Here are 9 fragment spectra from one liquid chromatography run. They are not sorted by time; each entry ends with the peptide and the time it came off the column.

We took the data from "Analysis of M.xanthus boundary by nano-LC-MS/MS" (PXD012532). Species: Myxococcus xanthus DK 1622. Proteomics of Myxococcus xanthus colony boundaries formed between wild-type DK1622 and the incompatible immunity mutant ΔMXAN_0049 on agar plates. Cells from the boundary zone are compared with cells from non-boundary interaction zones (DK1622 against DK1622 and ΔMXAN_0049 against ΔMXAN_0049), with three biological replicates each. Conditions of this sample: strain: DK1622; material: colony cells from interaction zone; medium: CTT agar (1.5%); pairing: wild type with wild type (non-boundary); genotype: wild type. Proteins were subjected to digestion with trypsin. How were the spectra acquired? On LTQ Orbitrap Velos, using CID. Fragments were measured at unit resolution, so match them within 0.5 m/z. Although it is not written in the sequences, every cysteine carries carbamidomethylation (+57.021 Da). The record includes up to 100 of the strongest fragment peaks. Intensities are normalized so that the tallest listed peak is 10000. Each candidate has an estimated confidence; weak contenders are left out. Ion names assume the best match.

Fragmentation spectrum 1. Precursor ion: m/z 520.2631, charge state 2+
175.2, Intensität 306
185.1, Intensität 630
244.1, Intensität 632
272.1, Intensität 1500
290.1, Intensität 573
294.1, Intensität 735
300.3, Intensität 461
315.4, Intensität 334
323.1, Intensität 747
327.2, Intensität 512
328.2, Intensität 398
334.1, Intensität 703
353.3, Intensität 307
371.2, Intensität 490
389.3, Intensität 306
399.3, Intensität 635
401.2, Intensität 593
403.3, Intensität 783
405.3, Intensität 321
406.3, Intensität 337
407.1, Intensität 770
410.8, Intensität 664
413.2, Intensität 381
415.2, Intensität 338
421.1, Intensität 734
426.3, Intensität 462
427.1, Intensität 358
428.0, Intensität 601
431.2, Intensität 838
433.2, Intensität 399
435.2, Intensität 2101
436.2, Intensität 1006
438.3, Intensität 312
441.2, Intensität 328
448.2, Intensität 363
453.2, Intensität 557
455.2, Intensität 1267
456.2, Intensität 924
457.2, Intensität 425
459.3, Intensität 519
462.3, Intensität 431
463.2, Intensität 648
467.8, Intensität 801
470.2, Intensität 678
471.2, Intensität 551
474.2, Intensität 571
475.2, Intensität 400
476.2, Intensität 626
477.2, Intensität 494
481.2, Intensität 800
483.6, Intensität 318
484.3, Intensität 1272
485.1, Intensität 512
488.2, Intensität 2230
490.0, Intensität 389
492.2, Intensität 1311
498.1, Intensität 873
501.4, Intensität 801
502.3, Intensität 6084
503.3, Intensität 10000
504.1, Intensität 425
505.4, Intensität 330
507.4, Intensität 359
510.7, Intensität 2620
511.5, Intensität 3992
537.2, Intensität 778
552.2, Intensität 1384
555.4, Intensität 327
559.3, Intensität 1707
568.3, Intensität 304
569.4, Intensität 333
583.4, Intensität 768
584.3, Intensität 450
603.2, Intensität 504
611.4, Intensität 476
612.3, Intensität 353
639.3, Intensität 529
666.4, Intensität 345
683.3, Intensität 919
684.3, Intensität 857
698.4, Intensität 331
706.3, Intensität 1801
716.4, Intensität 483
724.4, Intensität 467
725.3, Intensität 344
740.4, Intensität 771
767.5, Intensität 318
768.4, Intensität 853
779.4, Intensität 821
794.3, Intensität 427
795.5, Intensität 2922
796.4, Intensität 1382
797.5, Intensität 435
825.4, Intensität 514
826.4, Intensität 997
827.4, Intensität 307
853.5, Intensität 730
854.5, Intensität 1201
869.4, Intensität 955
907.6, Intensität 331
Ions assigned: {"175.2": "y1 +R", "272.1": "y2 +P", "401.2": "y3 +E", "488.2": "y4 +S", "559.3": "y5 +A", "706.3": "y6 +F", "869.4": "y7 +Y", "435.2": "y7++", "492.2": "y8++ +I", "334.1": "b3 +GIY", "481.2": "b4 +F", "552.2": "b5 +A", "639.3": "b6 +S", "768.4": "b7 +E", "511.5": "precursor-H2O++"}
Putative IDs:
* GIYFASEPR (very strong, 99%)
Elution time: 58.7 minutes

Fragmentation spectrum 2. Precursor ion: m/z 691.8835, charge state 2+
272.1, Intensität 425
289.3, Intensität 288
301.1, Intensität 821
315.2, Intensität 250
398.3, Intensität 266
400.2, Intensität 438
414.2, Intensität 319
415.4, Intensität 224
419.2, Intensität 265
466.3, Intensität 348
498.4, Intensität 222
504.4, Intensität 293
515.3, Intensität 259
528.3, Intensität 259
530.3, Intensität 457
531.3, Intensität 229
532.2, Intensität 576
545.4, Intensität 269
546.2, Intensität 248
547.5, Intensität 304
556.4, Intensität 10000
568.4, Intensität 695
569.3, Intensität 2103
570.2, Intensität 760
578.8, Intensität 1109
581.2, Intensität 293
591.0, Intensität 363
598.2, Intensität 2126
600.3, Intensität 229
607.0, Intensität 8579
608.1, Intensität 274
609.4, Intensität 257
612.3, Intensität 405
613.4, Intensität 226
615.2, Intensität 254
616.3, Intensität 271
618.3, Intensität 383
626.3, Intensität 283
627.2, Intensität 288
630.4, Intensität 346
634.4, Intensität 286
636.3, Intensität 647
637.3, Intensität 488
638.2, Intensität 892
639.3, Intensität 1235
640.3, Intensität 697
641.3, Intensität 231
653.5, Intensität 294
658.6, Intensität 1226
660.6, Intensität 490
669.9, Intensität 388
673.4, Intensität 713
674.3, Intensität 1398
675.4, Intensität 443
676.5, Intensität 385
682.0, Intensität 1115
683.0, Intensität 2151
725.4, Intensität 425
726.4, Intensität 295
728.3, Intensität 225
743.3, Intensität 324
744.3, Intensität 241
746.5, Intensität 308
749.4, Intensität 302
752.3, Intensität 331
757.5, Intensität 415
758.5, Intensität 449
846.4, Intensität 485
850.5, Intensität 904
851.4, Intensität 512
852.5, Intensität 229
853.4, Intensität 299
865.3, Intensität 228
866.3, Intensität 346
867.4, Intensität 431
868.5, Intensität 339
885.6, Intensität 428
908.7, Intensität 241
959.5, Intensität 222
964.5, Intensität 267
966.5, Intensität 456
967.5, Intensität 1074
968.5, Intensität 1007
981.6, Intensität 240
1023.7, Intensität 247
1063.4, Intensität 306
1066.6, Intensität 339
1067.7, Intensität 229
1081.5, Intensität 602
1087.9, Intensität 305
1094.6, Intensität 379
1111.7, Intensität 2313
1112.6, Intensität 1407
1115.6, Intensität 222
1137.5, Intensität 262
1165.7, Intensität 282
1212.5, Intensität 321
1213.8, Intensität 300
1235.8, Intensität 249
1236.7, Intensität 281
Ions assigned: {"289.3": "y3 +AAK", "530.3": "y5 +QL", "658.6": "y6 +Q", "757.5": "y7 +V", "885.6": "y8 +Q", "1111.7": "y10 +PE", "556.4": "y10++", "607.0": "y11++ +T", "626.3": "b6", "725.4": "b7 +V", "853.4": "b8 +Q", "981.6": "b9 +Q", "1165.7": "b11 +LA", "1236.7": "b12 +A", "964.5": "b9-NH3", "683.0": "precursor-H2O++", "1112.6": "y10 iso1"}
Putative IDs:
* AVTPEQVQQLAAK (very strong, 99%)
Elution time: 59.0 minutes

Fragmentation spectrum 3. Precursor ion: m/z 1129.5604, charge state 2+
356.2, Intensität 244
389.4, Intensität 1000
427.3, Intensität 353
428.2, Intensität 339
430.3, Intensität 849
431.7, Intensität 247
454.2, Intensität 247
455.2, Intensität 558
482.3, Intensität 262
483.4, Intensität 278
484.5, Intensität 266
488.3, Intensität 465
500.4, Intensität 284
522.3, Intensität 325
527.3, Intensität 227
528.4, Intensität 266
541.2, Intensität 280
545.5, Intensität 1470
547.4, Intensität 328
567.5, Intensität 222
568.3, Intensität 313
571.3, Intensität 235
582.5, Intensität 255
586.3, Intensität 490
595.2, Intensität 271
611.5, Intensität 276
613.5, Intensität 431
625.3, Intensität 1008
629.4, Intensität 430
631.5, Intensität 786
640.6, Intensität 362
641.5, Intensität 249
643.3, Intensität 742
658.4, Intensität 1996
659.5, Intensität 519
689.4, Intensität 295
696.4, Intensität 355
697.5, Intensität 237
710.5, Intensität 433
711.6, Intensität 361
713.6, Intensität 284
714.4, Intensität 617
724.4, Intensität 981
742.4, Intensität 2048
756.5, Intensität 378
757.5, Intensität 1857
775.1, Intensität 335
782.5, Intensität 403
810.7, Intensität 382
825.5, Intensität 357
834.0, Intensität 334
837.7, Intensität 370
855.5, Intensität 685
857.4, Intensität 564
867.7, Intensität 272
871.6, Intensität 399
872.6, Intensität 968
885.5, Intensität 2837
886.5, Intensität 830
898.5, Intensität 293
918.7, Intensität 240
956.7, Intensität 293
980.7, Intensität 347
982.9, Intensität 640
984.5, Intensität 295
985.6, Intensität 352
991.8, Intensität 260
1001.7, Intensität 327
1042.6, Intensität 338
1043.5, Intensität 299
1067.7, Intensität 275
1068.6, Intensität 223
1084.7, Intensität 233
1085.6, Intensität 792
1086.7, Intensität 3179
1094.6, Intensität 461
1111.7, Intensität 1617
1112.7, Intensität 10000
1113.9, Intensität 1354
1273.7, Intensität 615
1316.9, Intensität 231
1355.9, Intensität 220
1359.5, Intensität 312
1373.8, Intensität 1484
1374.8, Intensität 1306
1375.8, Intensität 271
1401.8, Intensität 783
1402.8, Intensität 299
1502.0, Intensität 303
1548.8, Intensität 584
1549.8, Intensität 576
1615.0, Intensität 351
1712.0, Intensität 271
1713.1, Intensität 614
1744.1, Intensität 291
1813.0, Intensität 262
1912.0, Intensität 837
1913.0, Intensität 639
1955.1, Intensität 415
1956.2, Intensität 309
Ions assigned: {"547.4": "y5", "710.5": "y6 +Y", "985.6": "y8 +QF", "1316.9": "y11 +TTE", "1373.8": "y12 +G", "1744.1": "y16", "872.6": "y16++", "1955.1": "y18 +PN", "713.6": "b6", "885.5": "b8 +GD", "1273.7": "b12", "1401.8": "b13 +Q", "1548.8": "b14 +F", "1712.0": "b15 +Y", "1813.0": "b16 +T", "1912.0": "b17 +V", "1355.9": "y12-H2O", "595.2": "b5-NH3", "696.4": "b6-NH3", "742.4": "a7", "886.5": "b8 iso1", "1374.8": "y12 iso1", "1402.8": "b13 iso1", "1549.8": "b14 iso1", "1913.0": "b17 iso1", "1956.2": "y18 iso1"}
Putative IDs:
* FRPNPTGDGTTEQFYTVSIK (very strong, 99%)
Elution time: 69.7 minutes

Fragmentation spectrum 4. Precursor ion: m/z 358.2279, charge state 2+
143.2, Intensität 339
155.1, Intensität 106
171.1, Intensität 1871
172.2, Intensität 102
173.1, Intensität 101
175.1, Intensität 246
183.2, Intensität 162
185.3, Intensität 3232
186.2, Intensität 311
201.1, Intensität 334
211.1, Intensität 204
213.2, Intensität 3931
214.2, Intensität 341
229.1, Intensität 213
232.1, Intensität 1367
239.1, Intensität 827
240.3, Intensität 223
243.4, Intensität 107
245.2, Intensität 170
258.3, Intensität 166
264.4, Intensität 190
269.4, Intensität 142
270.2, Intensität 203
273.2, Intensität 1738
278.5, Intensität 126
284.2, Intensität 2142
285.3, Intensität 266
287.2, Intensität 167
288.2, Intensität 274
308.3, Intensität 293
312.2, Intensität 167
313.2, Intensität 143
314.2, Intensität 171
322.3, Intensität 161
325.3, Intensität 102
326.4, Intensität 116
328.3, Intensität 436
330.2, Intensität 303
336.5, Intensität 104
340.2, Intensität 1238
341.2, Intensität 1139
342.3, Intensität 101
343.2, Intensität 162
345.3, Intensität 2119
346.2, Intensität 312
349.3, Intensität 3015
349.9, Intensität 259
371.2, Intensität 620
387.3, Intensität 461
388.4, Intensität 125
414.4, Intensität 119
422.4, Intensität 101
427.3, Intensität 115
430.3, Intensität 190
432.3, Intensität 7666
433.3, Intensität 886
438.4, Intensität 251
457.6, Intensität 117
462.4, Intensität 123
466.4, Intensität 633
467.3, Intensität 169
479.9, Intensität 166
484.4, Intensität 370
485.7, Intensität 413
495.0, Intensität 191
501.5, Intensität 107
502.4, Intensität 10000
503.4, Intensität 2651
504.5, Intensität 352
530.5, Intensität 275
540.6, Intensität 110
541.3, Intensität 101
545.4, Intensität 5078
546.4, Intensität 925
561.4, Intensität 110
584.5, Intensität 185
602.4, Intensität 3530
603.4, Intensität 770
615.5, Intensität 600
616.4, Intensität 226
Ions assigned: {"175.1": "y1 +R", "232.1": "y2 +G", "345.3": "y3 +I", "432.3": "y4 +S", "545.4": "y5 +L", "273.2": "y5++", "602.4": "y6 +G", "171.1": "b2 +LG", "284.2": "b3 +L", "371.2": "b4 +S", "484.4": "b5 +I", "328.3": "y3-NH3", "466.4": "b5-H2O", "143.2": "a2", "349.3": "precursor-H2O++", "433.3": "y4 iso1", "467.3": "b5-H2O iso1", "546.4": "y5 iso1", "603.4": "y6 iso1"}
Putative IDs:
* LGLSIGR (very strong, 99%)
Elution time: 56.5 minutes

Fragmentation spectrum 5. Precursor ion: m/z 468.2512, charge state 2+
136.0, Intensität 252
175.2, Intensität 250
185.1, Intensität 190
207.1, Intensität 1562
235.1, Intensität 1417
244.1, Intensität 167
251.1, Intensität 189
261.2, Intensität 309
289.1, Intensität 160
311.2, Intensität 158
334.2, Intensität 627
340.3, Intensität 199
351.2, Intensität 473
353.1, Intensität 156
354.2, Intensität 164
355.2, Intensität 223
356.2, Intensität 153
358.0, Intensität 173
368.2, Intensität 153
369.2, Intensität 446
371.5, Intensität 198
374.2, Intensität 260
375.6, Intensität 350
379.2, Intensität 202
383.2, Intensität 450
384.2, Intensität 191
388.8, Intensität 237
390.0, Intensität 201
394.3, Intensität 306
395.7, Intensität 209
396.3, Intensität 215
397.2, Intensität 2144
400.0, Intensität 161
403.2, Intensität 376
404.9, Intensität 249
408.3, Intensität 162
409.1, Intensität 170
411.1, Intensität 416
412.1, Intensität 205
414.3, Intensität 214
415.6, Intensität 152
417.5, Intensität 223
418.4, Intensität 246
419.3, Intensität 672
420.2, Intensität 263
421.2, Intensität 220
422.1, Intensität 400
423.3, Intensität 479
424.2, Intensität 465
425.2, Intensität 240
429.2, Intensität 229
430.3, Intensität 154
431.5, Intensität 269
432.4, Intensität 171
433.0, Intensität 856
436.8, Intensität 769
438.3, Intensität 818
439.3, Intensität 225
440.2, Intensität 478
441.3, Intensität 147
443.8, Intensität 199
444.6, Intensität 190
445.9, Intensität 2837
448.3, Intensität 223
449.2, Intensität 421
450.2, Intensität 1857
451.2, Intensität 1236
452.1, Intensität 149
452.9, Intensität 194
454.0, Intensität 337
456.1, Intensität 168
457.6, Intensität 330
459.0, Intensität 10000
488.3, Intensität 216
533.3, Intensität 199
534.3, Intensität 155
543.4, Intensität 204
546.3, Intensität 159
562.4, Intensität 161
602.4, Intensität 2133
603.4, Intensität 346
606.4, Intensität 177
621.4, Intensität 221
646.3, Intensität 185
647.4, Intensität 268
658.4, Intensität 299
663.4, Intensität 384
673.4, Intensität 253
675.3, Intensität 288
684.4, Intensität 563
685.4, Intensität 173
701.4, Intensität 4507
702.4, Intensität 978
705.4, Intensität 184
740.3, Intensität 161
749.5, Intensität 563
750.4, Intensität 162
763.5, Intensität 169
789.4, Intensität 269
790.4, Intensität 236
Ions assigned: {"261.2": "y2 +NK", "374.2": "y3 +L", "488.3": "y4 +N", "602.4": "y5 +N", "701.4": "y6 +V", "433.0": "y7++ +Y", "235.1": "b2 +AY", "334.2": "b3 +V", "448.3": "b4 +N", "675.3": "b6 +NL", "789.4": "b7 +N", "684.4": "y6-NH3", "658.4": "b6-NH3", "207.1": "a2", "459.0": "precursor-H2O++", "136.0": "Imm-Y", "603.4": "y5 iso1", "685.4": "y6-NH3 iso1", "702.4": "y6 iso1"}
Putative IDs:
* AYVNNLNK (very strong, 99%)
Elution time: 39.0 minutes

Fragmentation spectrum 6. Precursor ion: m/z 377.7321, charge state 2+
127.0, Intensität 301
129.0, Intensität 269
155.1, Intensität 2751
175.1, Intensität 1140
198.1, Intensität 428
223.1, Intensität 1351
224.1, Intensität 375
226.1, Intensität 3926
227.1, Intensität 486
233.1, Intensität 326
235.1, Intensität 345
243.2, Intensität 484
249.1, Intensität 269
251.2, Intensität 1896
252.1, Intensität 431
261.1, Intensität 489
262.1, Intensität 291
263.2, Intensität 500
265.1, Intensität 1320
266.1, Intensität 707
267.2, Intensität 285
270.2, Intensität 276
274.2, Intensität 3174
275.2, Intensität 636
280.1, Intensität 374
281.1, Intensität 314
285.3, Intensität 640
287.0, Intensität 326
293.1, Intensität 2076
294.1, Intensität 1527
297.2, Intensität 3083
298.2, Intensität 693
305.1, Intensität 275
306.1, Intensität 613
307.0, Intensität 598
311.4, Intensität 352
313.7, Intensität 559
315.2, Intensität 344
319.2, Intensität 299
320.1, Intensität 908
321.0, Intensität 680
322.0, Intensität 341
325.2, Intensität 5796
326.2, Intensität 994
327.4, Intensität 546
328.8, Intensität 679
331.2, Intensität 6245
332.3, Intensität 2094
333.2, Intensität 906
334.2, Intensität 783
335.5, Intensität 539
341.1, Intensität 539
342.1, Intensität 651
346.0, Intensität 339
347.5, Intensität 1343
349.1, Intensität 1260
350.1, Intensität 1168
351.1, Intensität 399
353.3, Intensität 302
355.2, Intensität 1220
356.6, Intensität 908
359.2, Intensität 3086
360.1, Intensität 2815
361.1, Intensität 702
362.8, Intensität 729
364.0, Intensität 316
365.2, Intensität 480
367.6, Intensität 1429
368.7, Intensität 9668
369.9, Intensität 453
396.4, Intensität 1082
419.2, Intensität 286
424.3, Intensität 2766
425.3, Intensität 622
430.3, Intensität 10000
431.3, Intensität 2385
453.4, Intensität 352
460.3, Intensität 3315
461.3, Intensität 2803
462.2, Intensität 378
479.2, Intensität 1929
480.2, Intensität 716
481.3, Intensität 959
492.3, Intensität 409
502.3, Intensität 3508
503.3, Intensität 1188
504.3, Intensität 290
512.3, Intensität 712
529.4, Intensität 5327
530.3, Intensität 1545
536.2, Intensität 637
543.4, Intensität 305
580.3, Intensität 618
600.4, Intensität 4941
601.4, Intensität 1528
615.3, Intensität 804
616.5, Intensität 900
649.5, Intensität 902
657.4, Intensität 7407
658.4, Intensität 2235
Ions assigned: {"175.1": "y1 +R", "274.2": "y2 +V", "331.2": "y3 +G", "430.3": "y4 +V", "529.4": "y5 +V", "600.4": "y6 +A", "657.4": "y7 +G", "155.1": "b2 +PG", "226.1": "b3 +A", "325.2": "b4 +V", "424.3": "b5 +V", "481.3": "b6 +G", "580.3": "b7 +V", "512.3": "y5-NH3", "368.7": "precursor-H2O++", "425.3": "b5 iso1", "431.3": "y4 iso1", "530.3": "y5 iso1", "601.4": "y6 iso1", "658.4": "y7 iso1"}
Putative IDs:
* PGAVVGVR (very strong, 99%)
Elution time: 38.0 minutes

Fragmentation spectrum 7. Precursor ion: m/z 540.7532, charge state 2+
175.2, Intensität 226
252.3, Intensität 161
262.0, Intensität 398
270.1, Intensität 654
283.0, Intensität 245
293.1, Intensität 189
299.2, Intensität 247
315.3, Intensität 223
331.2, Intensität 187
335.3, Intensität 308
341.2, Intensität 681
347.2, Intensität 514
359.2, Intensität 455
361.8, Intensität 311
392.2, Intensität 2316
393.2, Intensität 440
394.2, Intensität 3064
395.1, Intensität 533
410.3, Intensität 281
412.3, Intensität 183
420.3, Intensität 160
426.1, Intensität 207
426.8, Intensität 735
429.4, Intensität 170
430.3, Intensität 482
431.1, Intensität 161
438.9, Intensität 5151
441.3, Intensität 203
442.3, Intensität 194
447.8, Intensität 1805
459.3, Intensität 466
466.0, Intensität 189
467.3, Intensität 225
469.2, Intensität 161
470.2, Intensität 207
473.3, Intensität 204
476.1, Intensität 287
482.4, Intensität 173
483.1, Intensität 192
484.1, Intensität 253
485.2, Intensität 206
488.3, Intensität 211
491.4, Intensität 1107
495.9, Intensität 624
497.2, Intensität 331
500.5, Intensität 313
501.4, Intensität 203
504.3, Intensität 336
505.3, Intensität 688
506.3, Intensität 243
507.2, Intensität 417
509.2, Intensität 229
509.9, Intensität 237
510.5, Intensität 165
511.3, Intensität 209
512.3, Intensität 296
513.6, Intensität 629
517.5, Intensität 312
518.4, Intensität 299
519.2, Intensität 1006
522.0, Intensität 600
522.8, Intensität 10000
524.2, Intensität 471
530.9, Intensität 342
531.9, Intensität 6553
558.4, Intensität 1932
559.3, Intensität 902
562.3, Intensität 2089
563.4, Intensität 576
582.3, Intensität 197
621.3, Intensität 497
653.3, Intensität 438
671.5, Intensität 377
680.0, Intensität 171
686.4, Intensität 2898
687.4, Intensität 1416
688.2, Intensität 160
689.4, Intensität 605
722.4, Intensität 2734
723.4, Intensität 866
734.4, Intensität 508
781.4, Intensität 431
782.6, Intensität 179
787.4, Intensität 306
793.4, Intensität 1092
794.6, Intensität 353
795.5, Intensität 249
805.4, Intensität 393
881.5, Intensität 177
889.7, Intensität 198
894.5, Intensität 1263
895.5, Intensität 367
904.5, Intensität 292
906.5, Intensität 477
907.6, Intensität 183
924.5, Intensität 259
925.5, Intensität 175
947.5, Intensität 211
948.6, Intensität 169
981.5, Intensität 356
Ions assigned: {"175.2": "y1 +R", "335.3": "y2 +C", "392.2": "y3 +G", "505.3": "y4 +L", "562.3": "y5 +G", "722.4": "y6 +C", "793.4": "y7 +A", "894.5": "y8 +T", "447.8": "y8++", "981.5": "y9 +S", "491.4": "y9++", "359.2": "b4", "519.2": "b5 +C", "689.4": "b7 +GL", "906.5": "b9 +GC", "488.3": "y4-NH3", "438.9": "y8-H2O++", "270.1": "b3-H2O", "341.2": "b4-H2O", "558.4": "b6-H2O", "671.5": "b7-H2O", "531.9": "precursor-H2O++", "393.2": "y3 iso1", "506.3": "y4 iso1", "559.3": "b6-H2O iso1", "563.4": "y5 iso1", "723.4": "y6 iso1", "794.6": "y7 iso1", "895.5": "y8 iso1", "907.6": "b9 iso1"}
Putative IDs:
* VSTACGLGCR (very strong, 99%)
Elution time: 38.7 minutes

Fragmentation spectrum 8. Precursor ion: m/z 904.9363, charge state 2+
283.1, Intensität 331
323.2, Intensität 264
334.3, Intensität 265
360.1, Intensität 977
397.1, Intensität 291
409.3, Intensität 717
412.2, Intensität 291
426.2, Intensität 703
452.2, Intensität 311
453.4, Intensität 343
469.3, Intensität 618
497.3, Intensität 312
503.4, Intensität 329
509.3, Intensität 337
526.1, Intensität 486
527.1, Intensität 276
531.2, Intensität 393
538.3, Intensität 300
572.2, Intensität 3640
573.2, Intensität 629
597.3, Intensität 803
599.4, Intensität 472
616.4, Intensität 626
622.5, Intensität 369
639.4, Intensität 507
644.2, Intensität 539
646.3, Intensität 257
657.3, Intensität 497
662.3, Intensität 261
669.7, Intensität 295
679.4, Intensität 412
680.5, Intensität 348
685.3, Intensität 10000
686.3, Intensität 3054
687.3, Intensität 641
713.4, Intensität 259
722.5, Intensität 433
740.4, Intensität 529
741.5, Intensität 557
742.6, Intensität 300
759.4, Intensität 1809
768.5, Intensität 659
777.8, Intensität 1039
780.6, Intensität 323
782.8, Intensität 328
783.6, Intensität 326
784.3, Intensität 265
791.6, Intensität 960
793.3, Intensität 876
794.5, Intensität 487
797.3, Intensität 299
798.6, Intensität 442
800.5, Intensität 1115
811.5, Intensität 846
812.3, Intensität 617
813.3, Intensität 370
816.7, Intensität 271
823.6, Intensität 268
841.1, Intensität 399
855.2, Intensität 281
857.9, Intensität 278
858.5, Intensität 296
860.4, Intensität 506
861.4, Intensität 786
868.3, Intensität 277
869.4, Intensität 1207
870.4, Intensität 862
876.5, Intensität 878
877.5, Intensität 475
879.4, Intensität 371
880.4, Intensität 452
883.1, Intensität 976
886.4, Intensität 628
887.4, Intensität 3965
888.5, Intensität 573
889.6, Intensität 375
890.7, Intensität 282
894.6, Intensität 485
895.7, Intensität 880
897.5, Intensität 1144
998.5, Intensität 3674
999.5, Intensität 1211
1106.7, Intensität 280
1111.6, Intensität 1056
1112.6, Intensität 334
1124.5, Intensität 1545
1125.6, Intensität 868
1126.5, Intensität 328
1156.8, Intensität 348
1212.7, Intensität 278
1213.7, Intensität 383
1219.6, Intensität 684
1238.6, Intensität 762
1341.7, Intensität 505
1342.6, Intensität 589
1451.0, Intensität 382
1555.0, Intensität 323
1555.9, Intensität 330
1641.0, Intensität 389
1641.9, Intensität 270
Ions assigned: {"360.1": "y3 +ANR", "572.2": "y5 +PD", "685.3": "y6 +L", "800.5": "y7 +D", "897.5": "y8 +P", "998.5": "y9 +T", "1111.6": "y10 +L", "1212.7": "y11 +T", "1341.7": "y12 +E", "777.8": "y14++ +PD", "869.4": "y16++ +PS", "597.3": "b6", "811.5": "b8 +TL", "1124.5": "b11 +TPD", "879.4": "y8-H2O", "880.4": "y8-NH3", "793.3": "b8-H2O", "894.6": "b9-H2O", "1219.6": "b12-H2O", "895.7": "precursor-H2O++", "573.2": "y5 iso1", "686.3": "y6 iso1", "999.5": "y9 iso1", "1112.6": "y10 iso1", "1125.6": "b11 iso1"}
Putative IDs:
* APSPDETLTPDLPDANR (very strong, 99%)
Elution time: 63.6 minutes

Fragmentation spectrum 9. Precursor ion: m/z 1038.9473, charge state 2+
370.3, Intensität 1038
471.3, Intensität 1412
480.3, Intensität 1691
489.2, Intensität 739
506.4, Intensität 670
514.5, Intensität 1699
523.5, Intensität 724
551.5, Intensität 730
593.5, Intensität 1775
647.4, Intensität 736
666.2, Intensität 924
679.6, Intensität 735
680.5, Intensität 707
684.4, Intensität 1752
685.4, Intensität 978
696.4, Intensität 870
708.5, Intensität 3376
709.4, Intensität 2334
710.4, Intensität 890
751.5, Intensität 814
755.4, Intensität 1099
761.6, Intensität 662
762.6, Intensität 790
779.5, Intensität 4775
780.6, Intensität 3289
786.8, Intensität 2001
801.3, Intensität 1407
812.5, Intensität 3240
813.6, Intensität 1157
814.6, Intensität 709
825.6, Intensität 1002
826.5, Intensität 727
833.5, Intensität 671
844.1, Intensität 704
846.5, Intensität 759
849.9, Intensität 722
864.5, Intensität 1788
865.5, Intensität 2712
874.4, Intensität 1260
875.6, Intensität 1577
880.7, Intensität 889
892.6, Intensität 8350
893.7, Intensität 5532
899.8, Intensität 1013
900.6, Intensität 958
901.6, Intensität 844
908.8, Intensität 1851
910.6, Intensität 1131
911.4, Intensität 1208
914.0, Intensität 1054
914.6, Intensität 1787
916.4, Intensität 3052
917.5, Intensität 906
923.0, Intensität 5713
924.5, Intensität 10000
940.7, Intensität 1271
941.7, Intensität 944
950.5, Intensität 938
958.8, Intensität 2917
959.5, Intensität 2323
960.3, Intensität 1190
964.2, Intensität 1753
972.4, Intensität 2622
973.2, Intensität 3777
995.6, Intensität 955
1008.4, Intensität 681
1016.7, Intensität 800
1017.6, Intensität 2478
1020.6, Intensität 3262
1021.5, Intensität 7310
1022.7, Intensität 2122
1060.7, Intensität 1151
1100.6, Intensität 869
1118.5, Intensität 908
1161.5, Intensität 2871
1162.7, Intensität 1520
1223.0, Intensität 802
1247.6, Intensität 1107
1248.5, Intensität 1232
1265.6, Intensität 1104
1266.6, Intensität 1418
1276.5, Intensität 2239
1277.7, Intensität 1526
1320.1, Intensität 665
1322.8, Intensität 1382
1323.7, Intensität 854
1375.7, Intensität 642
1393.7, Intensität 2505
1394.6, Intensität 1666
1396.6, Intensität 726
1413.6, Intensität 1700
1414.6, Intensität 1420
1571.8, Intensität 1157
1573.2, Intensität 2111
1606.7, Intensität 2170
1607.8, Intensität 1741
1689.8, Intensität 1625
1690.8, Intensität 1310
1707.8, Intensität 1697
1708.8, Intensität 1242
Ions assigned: {"370.3": "y3 +HVD", "471.3": "y4 +T", "684.4": "y7 +GGV", "755.4": "y8 +A", "812.5": "y9 +G", "959.5": "y10 +F", "480.3": "y10++", "1060.7": "y11 +T", "1161.5": "y12 +T", "1276.5": "y13 +D", "1413.6": "y14 +H", "1571.8": "y16 +GT", "844.1": "y17++ +D", "506.4": "b4", "801.3": "b7 +GTH", "916.4": "b8 +D", "1017.6": "b9 +T", "1118.5": "b10 +T", "1265.6": "b11 +F", "1393.7": "b13 +GA", "1606.7": "b16 +GGV", "1707.8": "b17 +T", "923.0": "b18++ +H", "489.2": "b4-NH3", "647.4": "b6-NH3", "1100.6": "b10-H2O", "1247.6": "b11-H2O", "1248.5": "b11-NH3", "1375.7": "b13-H2O", "1689.8": "b17-H2O", "685.4": "y7 iso1", "813.6": "y9 iso1", "917.5": "b8 iso1", "1277.7": "y13 iso1", "1394.6": "b13 iso1", "1414.6": "y14 iso1", "1607.8": "b16 iso1", "1708.8": "b17 iso1"}
Putative IDs:
* FNEDGTHDTTFGAGGVTHVD (very strong, 99%)
Elution time: 56.4 minutes